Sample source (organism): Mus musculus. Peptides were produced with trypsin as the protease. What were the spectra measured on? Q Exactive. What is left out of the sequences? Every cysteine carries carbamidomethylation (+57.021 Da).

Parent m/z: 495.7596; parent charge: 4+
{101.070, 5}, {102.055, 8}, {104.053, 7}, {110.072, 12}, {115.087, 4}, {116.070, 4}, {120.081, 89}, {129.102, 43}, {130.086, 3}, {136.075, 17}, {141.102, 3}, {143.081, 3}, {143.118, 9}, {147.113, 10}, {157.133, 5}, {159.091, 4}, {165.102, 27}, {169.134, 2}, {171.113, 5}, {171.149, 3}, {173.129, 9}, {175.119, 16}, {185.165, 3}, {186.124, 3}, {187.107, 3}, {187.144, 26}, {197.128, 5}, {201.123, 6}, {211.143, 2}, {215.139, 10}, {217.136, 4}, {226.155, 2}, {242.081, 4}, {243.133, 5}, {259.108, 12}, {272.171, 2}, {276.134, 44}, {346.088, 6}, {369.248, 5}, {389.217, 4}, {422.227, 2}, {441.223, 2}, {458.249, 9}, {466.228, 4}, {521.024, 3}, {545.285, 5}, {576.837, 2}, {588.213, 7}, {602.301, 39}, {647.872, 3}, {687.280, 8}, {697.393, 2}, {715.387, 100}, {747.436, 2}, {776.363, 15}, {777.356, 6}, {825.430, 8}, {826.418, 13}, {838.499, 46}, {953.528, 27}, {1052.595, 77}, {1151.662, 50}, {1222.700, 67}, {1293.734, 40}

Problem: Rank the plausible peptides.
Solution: {"LEDDDVAAVVDGRLSIHR": "near certain"}

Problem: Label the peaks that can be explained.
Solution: imm. E (102.055), imm. H (110.072), y(1) (175.119), a(2) (215.139), b(2) (243.133), internal-DDD (346.088), b(5) (588.213), b(6) (687.280), b(16)-NH3++ (826.418), y(7) (838.499), y(8) (953.528), y(9) (1052.595), y(10) (1151.662), y(11) (1222.700), y(12) (1293.734)

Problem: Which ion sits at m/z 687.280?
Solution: The signal at m/z 687.280 corresponds to b(6), namely the first 6 residues (LEDDDV), charge 1+.

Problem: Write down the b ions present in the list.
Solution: b2, b5 and b6.

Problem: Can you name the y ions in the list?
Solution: y1, y7, y8, y9, y10, y11 and y12.

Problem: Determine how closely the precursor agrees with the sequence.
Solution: The m/z calculates to 495.7591, so the error is +1.0 ppm.